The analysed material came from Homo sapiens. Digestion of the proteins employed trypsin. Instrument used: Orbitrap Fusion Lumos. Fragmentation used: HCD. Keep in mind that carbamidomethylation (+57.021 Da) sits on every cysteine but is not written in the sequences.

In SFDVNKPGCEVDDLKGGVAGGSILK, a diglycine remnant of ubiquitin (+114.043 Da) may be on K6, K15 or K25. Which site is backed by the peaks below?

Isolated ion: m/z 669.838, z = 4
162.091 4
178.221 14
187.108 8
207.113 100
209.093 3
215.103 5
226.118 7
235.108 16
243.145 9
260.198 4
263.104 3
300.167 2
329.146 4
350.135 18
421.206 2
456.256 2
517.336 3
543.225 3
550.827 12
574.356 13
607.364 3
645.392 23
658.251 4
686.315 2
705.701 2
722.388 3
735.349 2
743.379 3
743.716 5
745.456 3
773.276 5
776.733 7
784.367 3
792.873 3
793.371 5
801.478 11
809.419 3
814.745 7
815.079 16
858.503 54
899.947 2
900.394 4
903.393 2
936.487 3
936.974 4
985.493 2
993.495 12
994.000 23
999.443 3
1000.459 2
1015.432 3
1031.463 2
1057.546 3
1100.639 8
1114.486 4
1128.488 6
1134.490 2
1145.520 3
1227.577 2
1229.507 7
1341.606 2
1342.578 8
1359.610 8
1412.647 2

site: K15 | peptide: SFDVNKPGCEVDDLK[GG]GGVAGGSILK. The modification must be on K15, not on K6, to fit y11^2 at 550.827, y19^2 at 993.495 and y11 at 1100.639. y2 at 260.198, y7 at 645.392 and y9 at 801.478 can be matched with the modification on K15, but not with it on K25.

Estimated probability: 99%
Explained peaks: 187.11 (internal DV-28), 207.11 (a2), 215.10 (internal DV), 235.11 (b2), 243.15 (internal NK), 260.20 (y2), 263.10 (internal FD), 300.17 (internal K[GG]G), 329.15 (internal DVN), 350.14 (b3), 456.26 (internal K[GG]GGV), 517.34 (y5), 543.23 (internal PGCEV), 550.83 (y11^2), 574.36 (y6), 607.36 (y12^2), 645.39 (y7), 658.25 (internal PGCEVD), 722.39 (y14^2), 743.38 (y21^3), 743.72 (y21^3 iso1), 801.48 (y9), 814.75 (y23^3), 815.08 (y23^3 iso1), 858.50 (y10), 993.50 (y19^2), 994.00 (y19^2 iso1), 1057.55 (y20^2), 1100.64 (y11), 1134.49 (b10)